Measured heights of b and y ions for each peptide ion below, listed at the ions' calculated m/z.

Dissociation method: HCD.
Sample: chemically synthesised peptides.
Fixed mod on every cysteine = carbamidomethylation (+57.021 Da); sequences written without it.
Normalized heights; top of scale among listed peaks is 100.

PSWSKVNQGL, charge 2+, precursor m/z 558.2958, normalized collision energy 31
    132.1019 (36%) y1
    185.0921 (83%) b2
    189.1234 (18%) y2
    317.1819 (11%) y3
    371.1714 (16%) b3
    431.2249 (13%) y4
    458.2034 (14%) b4
    492.7485 (14%) b9²⁺
    530.2933 (8%) y5
    586.2984 (15%) b5
    658.3882 (22%) y6
    685.3668 (14%) b6
    745.4203 (64%) y7
    799.4097 (15%) b7
    927.4683 (9%) b8
    931.4996 (82%) y8
    984.4897 (16%) b9
    1018.5316 (100%) y9

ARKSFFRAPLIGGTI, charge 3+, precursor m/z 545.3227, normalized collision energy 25
    132.1019 (81%) y1
    233.1496 (28%) y2
    290.1711 (4%) y3
    347.1925 (2%) y4
    447.2589 (3%) b7²⁺
    460.2766 (2%) y5
    482.7774 (3%) b8²⁺
    531.3038 (1%) b9²⁺
    587.8458 (25%) b10²⁺
    644.3879 (82%) b11²⁺
    672.8986 (44%) b12²⁺
    701.4093 (99%) b13²⁺
    751.9332 (100%) b14²⁺

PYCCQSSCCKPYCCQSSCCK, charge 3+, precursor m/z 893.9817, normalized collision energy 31
    147.1128 (9%) y1
    261.1234 (44%) b2
    307.1435 (26%) y2
    421.1540 (36%) b3
    467.1741 (15%) y3
    554.2061 (15%) y4
    581.1847 (9%) b4
    641.2382 (25%) y5
    675.2407 (31%) y10²⁺
    709.2432 (17%) b5
    739.2882 (7%) y11²⁺
    769.2968 (11%) y6
    796.2753 (13%) b6
    876.3088 (11%) b13²⁺
    883.3073 (6%) b7
    899.3188 (9%) y13²⁺
    929.3274 (16%) y7
    942.8348 (21%) y14²⁺
    986.3508 (45%) y15²⁺
    1043.3379 (10%) b8
    1050.3801 (18%) y16²⁺
    1089.3580 (33%) y8
    1130.3955 (39%) y17²⁺
    1203.3687 (6%) b9
    1210.4108 (74%) y18²⁺
    1252.4214 (12%) y9
    1291.9425 (30%) y19²⁺
    1331.4635 (16%) b10
    1349.4741 (100%) y10
    1637.5997 (7%) y12

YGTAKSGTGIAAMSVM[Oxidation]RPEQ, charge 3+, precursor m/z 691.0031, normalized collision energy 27
    147.0764 (18%) y1
    221.0921 (6%) b2
    276.1190 (1%) y2
    322.1397 (4%) b3
    373.1718 (17%) y3
    388.1920 (6%) y6²⁺
    393.1768 (4%) b4
    412.2009 (3%) b9²⁺
    431.7080 (11%) y7²⁺
    468.7429 (21%) b10²⁺
    497.2282 (20%) y8²⁺
    504.2614 (51%) b11²⁺
    521.2719 (6%) b5
    529.2729 (29%) y4
    532.7468 (4%) y9²⁺
    539.7800 (31%) b12²⁺
    568.2654 (3%) y10²⁺
    605.3002 (5%) b13²⁺
    608.3038 (3%) b6
    648.8163 (5%) b14²⁺
    676.3083 (66%) y5
    766.3730 (3%) b8
    775.3767 (42%) y6
    823.3945 (34%) b9
    839.9162 (2%) y16²⁺
    849.9188 (23%) b17²⁺
    862.4088 (100%) y7
    936.4785 (32%) b10
    954.4693 (3%) y19²⁺
    962.9664 (11%) b19²⁺
    993.4492 (43%) y8
    1007.5156 (23%) b11
    1064.4863 (21%) y9
    1078.5527 (35%) b12
    1135.5234 (11%) y10
    1209.5933 (5%) b13

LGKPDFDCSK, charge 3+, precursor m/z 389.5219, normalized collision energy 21
    234.1448 (1%) y2
    256.1474 (2%) b5²⁺
    328.6391 (1%) y5²⁺
    387.1951 (2%) b7²⁺
    394.1755 (5%) y3
    434.6789 (22%) y7²⁺
    498.7264 (6%) y8²⁺
    509.2024 (8%) y4
    511.2875 (2%) b5
    527.2371 (100%) y9²⁺
    656.2708 (5%) y5
    771.2978 (2%) y6
    868.3505 (42%) y7

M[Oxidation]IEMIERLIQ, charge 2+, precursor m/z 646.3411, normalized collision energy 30
    147.0764 (49%) y1
    260.1605 (12%) y2
    261.1267 (44%) b2
    390.1693 (47%) b3
    460.2224 (27%) b7²⁺
    516.7645 (13%) b8²⁺
    521.2098 (11%) b4
    529.3456 (10%) y4
    573.3065 (2%) b9²⁺
    634.2939 (2%) b5
    658.3882 (34%) y5
    771.4723 (38%) y6
    902.5128 (55%) y7
    919.4376 (22%) b7
    1031.5554 (100%) y8
    1144.6394 (8%) y9
    1145.6057 (19%) b9

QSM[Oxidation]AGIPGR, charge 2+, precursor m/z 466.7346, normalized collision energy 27
    175.1190 (4%) y1
    216.0979 (6%) b2
    232.1404 (3%) y2
    329.1932 (100%) y3
    359.1892 (6%) y7²⁺
    363.1333 (3%) b3
    402.7053 (3%) y8²⁺
    434.1704 (2%) b4
    442.2773 (9%) y4
    499.2987 (40%) y5
    570.3358 (33%) y6
    604.2759 (2%) b6
    717.3712 (11%) y7
    804.4033 (5%) y8

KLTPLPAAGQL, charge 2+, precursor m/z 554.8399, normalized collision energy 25
    132.1019 (24%) y1
    242.1863 (9%) b2
    260.1605 (13%) y2
    317.1819 (14%) y3
    325.7154 (5%) b6²⁺
    343.2340 (55%) b3
    361.2340 (7%) b7²⁺
    388.2191 (9%) y4
    396.7525 (19%) b8²⁺
    425.2633 (19%) b9²⁺
    440.2867 (2%) b4
    459.2562 (4%) y5
    489.2926 (27%) b10²⁺
    553.3708 (95%) b5
    556.3090 (100%) y6
    650.4236 (6%) b6
    669.3930 (3%) y7
    721.4607 (49%) b7
    766.4457 (38%) y8
    792.4978 (77%) b8
    849.5193 (36%) b9
    867.4935 (11%) y9
    977.5778 (52%) b10

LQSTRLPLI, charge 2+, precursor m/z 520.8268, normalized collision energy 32
    132.1019 (8%) y1
    242.1499 (18%) b2
    245.1860 (2%) y2
    293.6690 (2%) b5²⁺
    329.1819 (2%) b3
    342.2387 (8%) y3
    350.2110 (4%) b6²⁺
    398.7374 (6%) b7²⁺
    455.2794 (11%) b8²⁺
    464.2847 (1%) y8²⁺
    586.3307 (8%) b5
    611.4239 (2%) y5
    699.4148 (11%) b6
    712.4716 (8%) y6
    796.4676 (3%) b7
    799.5036 (100%) y7
    909.5516 (12%) b8
    927.5622 (9%) y8

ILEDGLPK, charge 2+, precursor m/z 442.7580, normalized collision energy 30
    147.1128 (5%) y1
    227.1754 (18%) b2
    244.1656 (100%) y2
    357.2496 (2%) y3
    386.2160 (2%) y7²⁺
    414.2711 (17%) y4
    528.2664 (4%) b5
    529.2980 (15%) y5
    658.3406 (84%) y6
    771.4247 (62%) y7